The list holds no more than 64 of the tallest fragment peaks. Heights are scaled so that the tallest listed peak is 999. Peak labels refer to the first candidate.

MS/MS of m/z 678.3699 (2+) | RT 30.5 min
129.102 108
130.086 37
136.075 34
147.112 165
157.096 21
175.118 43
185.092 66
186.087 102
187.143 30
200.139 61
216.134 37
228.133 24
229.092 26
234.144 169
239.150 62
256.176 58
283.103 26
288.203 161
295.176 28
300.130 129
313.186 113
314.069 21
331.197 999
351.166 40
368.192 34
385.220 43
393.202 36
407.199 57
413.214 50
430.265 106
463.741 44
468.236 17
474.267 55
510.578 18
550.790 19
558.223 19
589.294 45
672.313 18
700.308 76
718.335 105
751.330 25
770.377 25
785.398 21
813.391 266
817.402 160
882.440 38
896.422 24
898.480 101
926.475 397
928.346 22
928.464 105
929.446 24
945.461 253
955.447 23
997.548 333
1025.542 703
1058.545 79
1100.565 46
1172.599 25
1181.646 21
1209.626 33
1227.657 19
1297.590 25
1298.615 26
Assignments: none
Top hit: no confident match

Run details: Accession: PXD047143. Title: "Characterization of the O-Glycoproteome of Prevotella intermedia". Derived from Prevotella intermedia ATCC 25611 = DSM 20706. Sample conditions: strain: ATCC 25611. Peptides were generated by digestion with trypsin. Mass spectrometer: Orbitrap Fusion Lumos.